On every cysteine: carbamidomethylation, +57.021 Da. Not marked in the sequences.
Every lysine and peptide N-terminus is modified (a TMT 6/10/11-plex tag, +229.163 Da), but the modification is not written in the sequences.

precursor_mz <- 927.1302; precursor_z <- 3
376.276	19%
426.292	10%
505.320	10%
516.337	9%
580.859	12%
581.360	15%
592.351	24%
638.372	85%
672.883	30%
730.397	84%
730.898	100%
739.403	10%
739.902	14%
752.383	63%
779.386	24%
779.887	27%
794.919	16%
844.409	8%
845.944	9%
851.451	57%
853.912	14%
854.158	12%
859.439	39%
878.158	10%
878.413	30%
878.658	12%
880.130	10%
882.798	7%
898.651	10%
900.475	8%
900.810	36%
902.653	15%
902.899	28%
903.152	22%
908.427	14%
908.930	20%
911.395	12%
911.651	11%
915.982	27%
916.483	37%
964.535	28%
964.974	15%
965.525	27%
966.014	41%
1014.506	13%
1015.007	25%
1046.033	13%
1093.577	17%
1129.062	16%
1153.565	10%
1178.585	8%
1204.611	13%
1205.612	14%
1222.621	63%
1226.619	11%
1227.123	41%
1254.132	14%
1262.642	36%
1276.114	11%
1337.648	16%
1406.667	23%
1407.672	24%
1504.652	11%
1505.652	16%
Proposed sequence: PVTFKEDS(+79.97)DEEIVCSEK, probability 0.99
Mods: phosphorylation on S8
Formula: C109[13C]12H195N23[15N]3O43PS
Theoretical neutral mass: 2778.3643 Da
Precursor error: +1.6 ppm
Intensity explained: 69%
Cleavages seen: 13 of 16
Protein's organism: Plasmodium falciparum
Measured neutral mass: 2778.369 Da
Residues the ladder does not order: P1-V2, T3-K5
Peak assignments:
376.276 → y1
505.320 → y2
592.351 → y3
752.383 → y4
851.451 → y5
964.535 → y6
1093.577 → y7
1222.621 → y8
1337.648 → y9
1504.652 → y10
426.292 → b2
516.337 → b5++
580.859 → b6++
638.372 → b7++
779.386 → b9++
908.427 → b11++
964.974 → b12++
1014.506 → b13++
1204.611 → y8-H2O
1406.667 → y10-H3PO4
672.883 → b8-H3PO4++
730.397 → b9-H3PO4++
794.919 → b10-H3PO4++
859.439 → b11-H3PO4++
915.982 → b12-H3PO4++
965.525 → b13-H3PO4++
1153.565 → b16-H3PO4++
581.360 → b6++ M+1
730.898 → b9-H3PO4++ M+1
779.887 → b9++ M+1
908.930 → b11++ M+1
916.483 → b12-H3PO4++ M+1
1015.007 → b13++ M+1
1205.612 → y8-H2O M+1
1407.672 → y10-H3PO4 M+1
1505.652 → y10 M+1

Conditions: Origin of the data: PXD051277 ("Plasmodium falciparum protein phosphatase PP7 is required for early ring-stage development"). Source organism: Plasmodium falciparum 3D7. The study examines the role of the calcium-dependent phosphatase PP7 in asexual blood-stage Plasmodium falciparum using a rapamycin-inducible DiCre gene disruption line. Schizonts from vehicle (DMSO) and rapamycin-treated PP7-HA:loxP parasites (five replicates each) were pooled into one TMT10plex set for phosphoproteomics, so each run mixes both conditions. The sample: strain: 3D7 DiCre PP7-HA:loxP; material: schizonts (saponin-lysed parasite pellet); medium: RPMI 1640 with Albumax II in human erythrocytes; extract: SMOAC phosphopeptide enrichment, basic reversed-phase fractionation; tmt channels: vehicle (DMSO) vs rapamycin-induced PP7 disruption, 5 each; fraction: fraction 4. Digestion protease: trypsin. For these measurements the instrument was Orbitrap Eclipse and fragmentation was done by CID.